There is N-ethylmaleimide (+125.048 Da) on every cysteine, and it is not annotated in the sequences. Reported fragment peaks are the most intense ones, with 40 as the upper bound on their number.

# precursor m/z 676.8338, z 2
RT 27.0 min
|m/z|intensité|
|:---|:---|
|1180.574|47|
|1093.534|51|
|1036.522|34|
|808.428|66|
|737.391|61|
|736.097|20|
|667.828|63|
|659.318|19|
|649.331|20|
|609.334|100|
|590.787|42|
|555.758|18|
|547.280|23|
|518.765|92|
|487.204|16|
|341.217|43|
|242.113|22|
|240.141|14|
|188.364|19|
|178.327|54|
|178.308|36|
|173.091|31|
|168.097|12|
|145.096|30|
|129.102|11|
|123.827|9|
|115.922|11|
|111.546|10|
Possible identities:
1) TASGPMAQGPGGPPK - secure, 99%
Modifications: none
Formula: C57H93N17O19S
Theoretical neutral mass: 1351.6554 Da
Mass error: -1.8 ppm
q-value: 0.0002
Fragment matches: 341.217 [y3], 609.334 [y7], 737.391 [y8], 808.428 [y9], 1036.522 [y11], 518.765 [y11 2+], 1093.534 [y12], 547.280 [y12 2+], 1180.574 [y13], 590.787 [y13 2+], 173.091 [b2], 129.102 [y1-H2O], 242.113 [b3-H2O], 145.096 [a2], 667.828 [prec-H2O 2+]

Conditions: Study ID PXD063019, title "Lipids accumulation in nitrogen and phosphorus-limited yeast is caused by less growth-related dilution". The study's record names Yarrowia lipolytica and Rhodotorula toruloides. Sample details: strain: IFO0880; material: cells; method: label-free data-dependent acquisition, Orbitrap Fusion Lumos. Proteins were digested with trypsin. Fragmentation was done with HCD.